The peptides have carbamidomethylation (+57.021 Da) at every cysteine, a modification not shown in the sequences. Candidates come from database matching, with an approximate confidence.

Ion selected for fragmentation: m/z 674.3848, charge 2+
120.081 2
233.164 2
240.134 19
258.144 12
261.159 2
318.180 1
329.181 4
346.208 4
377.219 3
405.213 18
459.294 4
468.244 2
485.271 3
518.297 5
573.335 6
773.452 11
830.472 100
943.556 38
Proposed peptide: (carb)-TLFLGVTNLQAK (prob. 90%)
Elemental formula: C61H102N16O18
Theoretical neutral mass: 1346.7558 Da
Error: -0.6 ppm
Matched intensity: 98%
Protein's organism: Homo sapiens
Residues whose order the peaks leave open: T1-L2, V6-T7, Q10-K12
Matched peaks:
ion	m/z
immonium F	120.081
internal LF-CO	233.164
b2-H2O	240.134
b2	258.144
internal LF	261.159
internal FLG	318.180
y3-NH3	329.181
y3	346.208
a3	377.219
b3	405.213
y4	459.294
b4	518.297
y5	573.335
y7	773.452
y8	830.472
y9	943.556

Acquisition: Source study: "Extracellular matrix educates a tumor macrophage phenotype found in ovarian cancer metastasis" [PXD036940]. Organism: Homo sapiens. Experimental condition: clinical group: ovarian cancer metastasis; extract: ECM enrichment, urea solubilization, trypsin digest. Digested with trypsin. Mass spectrometer used: Q Exactive.